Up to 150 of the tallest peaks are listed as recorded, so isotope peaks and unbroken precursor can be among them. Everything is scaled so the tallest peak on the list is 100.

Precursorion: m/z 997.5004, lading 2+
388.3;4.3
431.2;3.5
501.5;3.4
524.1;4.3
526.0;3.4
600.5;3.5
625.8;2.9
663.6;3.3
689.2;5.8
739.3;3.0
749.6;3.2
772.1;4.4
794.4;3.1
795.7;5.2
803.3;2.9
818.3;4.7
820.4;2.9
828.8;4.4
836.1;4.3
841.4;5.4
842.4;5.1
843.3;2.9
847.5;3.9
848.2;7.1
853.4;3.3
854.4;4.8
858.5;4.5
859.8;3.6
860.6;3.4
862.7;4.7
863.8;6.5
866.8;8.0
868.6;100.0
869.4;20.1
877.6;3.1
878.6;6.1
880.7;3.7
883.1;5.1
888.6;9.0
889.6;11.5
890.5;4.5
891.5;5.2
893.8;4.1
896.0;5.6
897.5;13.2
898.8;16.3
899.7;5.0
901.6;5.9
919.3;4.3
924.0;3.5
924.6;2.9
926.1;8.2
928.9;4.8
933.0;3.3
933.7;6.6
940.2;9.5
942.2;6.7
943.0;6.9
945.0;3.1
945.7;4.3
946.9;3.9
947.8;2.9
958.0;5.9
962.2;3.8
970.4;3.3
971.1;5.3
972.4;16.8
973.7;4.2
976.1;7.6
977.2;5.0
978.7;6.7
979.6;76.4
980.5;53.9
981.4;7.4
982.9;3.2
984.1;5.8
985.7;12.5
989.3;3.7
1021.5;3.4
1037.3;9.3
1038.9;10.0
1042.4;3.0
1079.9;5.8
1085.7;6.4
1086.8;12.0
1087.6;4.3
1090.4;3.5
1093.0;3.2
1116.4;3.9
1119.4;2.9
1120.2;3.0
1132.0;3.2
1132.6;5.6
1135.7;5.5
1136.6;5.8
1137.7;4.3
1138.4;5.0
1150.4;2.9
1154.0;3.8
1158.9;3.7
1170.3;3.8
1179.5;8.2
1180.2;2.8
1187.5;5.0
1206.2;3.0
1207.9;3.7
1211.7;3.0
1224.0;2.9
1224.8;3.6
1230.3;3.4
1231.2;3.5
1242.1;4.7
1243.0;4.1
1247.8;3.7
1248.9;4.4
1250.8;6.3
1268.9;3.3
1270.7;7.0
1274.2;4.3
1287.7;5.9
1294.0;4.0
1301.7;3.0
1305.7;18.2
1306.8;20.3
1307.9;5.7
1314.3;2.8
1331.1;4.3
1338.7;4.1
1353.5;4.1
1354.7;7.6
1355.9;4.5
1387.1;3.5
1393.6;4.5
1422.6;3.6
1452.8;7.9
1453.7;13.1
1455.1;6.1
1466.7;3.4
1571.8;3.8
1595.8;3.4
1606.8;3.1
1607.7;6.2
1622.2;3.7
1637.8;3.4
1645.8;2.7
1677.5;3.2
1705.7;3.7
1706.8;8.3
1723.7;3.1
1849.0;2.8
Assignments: [(388.3, "y3 +LQK"), (878.6, "y7"), (1305.7, "y11"), (1452.8, "y12 +F"), (868.6, "y14^2 +PW"), (689.2, "b5"), (1116.4, "b9"), (1606.8, "b13"), (1287.7, "y11-H2O"), (524.1, "b4-H2O"), (841.4, "b7-H2O"), (970.4, "b8-H2O")]
Best candidate: EEPWFGIEQEFTLLQK (highly likely)
Modifications: none
Elemental formula: C94H136N20O28
Monoisotopic mass: 1992.9833 Da
Precursor mass error: +1.5 ppm
Explained intensity: 17%
Cleavages seen: 5 of 15
Measured neutral mass: 1992.986 Da

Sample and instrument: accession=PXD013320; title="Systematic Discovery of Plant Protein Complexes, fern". Taxonomy: Ceratopteris richardii. Sample conditions: run type: fraction series; material: frond extract; extract: native extract, size exclusion chromatography. Enzymatic digestion was performed using trypsin. Instrument | Orbitrap Fusion. The fragment scans are low resolution (about ±0.5 m/z).